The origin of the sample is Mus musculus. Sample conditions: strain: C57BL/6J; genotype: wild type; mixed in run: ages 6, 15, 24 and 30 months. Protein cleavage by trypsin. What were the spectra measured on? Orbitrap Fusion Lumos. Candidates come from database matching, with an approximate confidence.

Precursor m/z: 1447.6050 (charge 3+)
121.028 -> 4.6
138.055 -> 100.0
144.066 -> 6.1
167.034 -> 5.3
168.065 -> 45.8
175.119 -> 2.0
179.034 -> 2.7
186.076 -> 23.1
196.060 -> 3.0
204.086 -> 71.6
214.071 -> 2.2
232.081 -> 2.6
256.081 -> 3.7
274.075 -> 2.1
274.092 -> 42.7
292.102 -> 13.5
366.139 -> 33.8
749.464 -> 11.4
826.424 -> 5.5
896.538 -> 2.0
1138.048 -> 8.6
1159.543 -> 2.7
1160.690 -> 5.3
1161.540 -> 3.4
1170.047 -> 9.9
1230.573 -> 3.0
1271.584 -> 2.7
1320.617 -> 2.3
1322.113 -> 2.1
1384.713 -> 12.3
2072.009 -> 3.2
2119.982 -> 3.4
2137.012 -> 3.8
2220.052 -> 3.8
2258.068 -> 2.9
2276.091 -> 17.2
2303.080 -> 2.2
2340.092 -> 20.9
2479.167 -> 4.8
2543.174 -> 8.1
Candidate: [+304.2071]-GTFTDC[+45.9877]ALAN[+2204.7724]M[+15.9949]TQQIR
Estimated confidence: 90%
Organism: Mus musculus
Observed mass: 4339.793 Da
Ion assignments:
* 175.119 = y1
* 826.424 = b5
* 1159.543 = b8
* 1230.573 = b9
* 138.055 = oxonium HexNAc fragment
* 144.066 = oxonium HexNAc fragment
* 168.065 = oxonium HexNAc-2H2O
* 186.076 = oxonium HexNAc-H2O
* 204.086 = oxonium HexNAc
* 274.092 = oxonium NeuAc-H2O
* 292.102 = oxonium NeuAc
* 366.139 = oxonium HexHexNAc
* 1170.047 = Y1^2
* 1271.584 = Y2^2